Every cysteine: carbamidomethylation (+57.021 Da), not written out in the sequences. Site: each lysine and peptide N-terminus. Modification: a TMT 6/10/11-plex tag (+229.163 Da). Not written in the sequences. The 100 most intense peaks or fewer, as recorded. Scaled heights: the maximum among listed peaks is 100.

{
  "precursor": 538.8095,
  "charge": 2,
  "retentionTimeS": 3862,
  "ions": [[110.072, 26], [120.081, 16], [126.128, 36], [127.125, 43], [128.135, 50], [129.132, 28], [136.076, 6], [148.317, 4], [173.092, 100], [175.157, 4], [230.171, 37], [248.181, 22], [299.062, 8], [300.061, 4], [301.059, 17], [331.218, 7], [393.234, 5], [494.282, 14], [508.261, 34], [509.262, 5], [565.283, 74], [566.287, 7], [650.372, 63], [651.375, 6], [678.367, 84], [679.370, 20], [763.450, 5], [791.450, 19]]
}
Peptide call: YDGIILPG 99%
Mods: only the fixed ones | Elemental formula: C48[13C]4H82N9[15N]O14 | Calculated monoisotopic mass: 1075.6117 Da | Matched intensity: 83% | Protein match: Large ribosomal subunit protein uL5 (rpl11, Q6IQI6) | Residues: 170-177 | Neutral mass: 1075.604 Da | Termini: one end was not made by the enzyme | Order not fixed by the main ion series: P7-G8
Fragment matches:
| m/z | ion |
|---|---|
| 173.092 | y2 |
| 393.234 | b1 |
| 508.261 | b2 |
| 565.283 | b3 |
| 678.367 | b4 |
| 791.450 | b5 |
| 650.372 | a4 |
| 136.076 | imm. Y |
| 230.171 | whole tag |
| 126.128 | tag reporter |
| 127.125 | tag reporter |
| 128.135 | tag reporter |
| 129.132 | tag reporter |
| 509.262 | b2 iso1 |
| 566.287 | b3 iso1 |
| 651.375 | a4 iso1 |
| 679.370 | b4 iso1 |

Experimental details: Sample origin: Danio rerio. Experimental condition: material: liver; time: 21 days exposure. The proteins had been digested by trypsin. MS/MS acquired on Q Exactive.